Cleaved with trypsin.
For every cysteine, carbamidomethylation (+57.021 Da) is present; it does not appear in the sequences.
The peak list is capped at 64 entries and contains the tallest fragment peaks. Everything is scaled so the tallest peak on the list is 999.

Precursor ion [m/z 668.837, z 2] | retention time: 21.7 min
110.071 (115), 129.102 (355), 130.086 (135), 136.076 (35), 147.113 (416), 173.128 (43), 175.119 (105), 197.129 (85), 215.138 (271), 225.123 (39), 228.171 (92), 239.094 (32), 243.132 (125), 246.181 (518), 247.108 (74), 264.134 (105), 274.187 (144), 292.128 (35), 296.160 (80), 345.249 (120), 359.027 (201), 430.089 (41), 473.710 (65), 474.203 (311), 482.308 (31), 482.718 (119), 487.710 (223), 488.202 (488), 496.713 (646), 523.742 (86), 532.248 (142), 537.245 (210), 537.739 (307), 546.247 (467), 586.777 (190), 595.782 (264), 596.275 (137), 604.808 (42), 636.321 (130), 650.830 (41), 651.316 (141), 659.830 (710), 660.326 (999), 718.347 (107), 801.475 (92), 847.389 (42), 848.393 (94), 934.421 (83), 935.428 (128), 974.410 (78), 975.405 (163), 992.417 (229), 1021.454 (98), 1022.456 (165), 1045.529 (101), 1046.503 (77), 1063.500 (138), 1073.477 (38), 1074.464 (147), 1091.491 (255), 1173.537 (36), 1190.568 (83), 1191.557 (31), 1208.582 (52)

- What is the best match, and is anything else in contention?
  * QYEDRYHVVK | 99%

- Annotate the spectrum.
  660.33 -> p-NH3++; 659.83 -> p-H2O++; 496.71 -> b7++; 246.18 -> y2; 488.20 -> b7-NH3++; 546.25 -> b8++; 147.11 -> y1; 129.10 -> y1-H2O; 537.74 -> b8-NH3++; 595.78 -> b9++; 1091.49 -> b8; 992.42 -> b7; 487.71 -> b7-H2O++; 537.25 -> b8-H2O++; 586.78 -> b9-H2O++; 975.41 -> b7-NH3; 1074.46 -> b8-NH3; 1063.50 -> a8; 130.09 -> y1-NH3; 345.25 -> y3; 110.07 -> H immonium; 264.13 -> a2; 1045.53 -> y8; 801.48 -> y6; 228.17 -> y2-H2O; 1190.57 -> b9; 974.41 -> b7-H2O; 604.81 -> y9++; 1073.48 -> b8-H2O; 1173.54 -> b9-NH3; 136.08 -> Y immonium; 292.13 -> b2; 482.31 -> y4; 1191.56 -> y9-NH3